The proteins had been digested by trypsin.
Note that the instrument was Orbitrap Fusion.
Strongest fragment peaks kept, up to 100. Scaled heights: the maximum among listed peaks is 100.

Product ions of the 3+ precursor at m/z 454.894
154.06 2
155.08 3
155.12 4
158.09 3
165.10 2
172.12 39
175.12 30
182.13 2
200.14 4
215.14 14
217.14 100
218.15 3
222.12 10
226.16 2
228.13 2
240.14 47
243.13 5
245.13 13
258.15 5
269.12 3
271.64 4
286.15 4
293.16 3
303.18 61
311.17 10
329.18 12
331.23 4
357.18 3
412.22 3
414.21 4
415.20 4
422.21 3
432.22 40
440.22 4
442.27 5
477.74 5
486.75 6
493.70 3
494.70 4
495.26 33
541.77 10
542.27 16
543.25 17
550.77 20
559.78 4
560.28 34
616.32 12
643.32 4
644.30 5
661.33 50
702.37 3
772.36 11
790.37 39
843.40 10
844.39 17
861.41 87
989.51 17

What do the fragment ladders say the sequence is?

The precursor ion (m/z 454.894, charge 3+) has a neutral mass of 1361.660 Da.

Beginning at water plus a proton (19.018), read the y ions from the C-terminus:
y1 175.12: +156.10 = R
y2 303.18: +128.06 = Q
y3 432.22: +129.04 = E
y4 560.28: +128.06 = Q
y5 661.33: +101.05 = T
y6 790.37: +129.04 = E
y7 861.41: +71.04 = A
y8 989.51: +128.10 = K
Intact peptide (MH+) less the final y ion: 373.16 = a stretch that the mass alone does not identify

From these steps alone: <gap 373.16>KAETQEQR.

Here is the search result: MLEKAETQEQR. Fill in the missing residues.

373.16 Da is MLE, whose residues add up to 373.167.
Total: 1361.661 Da calculated, 1361.660 Da from the precursor.

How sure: 0.99
Fragment annotation: y1-NH3 at 158.09, y1 at 175.12, internal-KA at 200.14, internal-LE-CO at 215.14, a2 at 217.14, internal-EK-H2O at 240.14, internal-LE at 243.13, b2 at 245.13, internal-EK at 258.15, y4-H2O++ at 271.64, y2-NH3 at 286.15, y2 at 303.18, internal-EKA-H2O at 311.17, internal-EKA at 329.18, y3-H2O at 414.21, y3-NH3 at 415.20, y7-H2O++ at 422.21, y3 at 432.22, internal-LEKA at 442.27, y8-NH3++ at 486.75, y8++ at 495.26, y4-H2O at 542.27, y4-NH3 at 543.25, y9-H2O++ at 550.77, y9++ at 559.78, y4 at 560.28, y10++ at 616.32, y5-H2O at 643.32, y5-NH3 at 644.30, y5 at 661.33, y6-H2O at 772.36, y6 at 790.37, y7-H2O at 843.40, y7-NH3 at 844.39, y7 at 861.41, y8 at 989.51